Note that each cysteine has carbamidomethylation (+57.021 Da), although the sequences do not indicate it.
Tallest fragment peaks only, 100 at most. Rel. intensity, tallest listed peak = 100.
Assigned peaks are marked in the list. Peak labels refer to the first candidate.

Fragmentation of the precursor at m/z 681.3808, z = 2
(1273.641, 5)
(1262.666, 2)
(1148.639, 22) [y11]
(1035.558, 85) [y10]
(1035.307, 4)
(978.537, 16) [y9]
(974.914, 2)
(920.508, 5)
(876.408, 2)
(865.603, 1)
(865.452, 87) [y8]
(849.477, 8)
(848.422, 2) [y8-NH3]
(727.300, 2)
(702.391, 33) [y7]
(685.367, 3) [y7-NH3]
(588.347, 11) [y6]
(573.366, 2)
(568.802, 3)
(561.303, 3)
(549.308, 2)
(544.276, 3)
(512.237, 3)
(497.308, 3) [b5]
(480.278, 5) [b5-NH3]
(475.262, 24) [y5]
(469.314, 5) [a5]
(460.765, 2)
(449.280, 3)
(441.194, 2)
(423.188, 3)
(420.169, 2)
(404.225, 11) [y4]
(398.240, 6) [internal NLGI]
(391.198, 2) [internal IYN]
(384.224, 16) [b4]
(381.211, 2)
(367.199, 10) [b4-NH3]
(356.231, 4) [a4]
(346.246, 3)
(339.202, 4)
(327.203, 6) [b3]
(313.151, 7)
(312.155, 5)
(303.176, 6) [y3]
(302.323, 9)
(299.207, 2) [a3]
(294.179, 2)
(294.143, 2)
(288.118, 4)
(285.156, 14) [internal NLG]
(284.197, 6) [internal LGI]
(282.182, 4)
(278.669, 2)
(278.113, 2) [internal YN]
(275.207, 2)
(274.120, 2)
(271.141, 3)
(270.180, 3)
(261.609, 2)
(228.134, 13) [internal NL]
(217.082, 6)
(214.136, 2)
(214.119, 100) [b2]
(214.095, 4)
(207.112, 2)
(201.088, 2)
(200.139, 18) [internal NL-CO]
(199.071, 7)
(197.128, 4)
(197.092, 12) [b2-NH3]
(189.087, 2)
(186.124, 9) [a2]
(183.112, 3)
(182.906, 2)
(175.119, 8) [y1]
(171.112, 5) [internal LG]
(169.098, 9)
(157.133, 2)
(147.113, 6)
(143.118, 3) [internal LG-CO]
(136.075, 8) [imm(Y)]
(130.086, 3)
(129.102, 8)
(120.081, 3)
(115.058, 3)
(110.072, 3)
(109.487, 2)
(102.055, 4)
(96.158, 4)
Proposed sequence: VNLGIYNIATGAR
Confidence in the match: 50%
Alternatives: VNIGIYNIATGAR (prob. 50%)
Precursor neutral mass: 1360.747 Da

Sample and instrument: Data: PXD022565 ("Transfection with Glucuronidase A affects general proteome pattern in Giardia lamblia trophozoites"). Material from Giardia duodenalis assemblage B was analysed. Conditions of this sample: strain: WBC6; material: trophozoites; genotype: wild type (untransfected); medium: modified TYI-S-33. The digest was prepared with trypsin. Peptides were fragmented with HCD and the spectra were recorded on Q Exactive HF.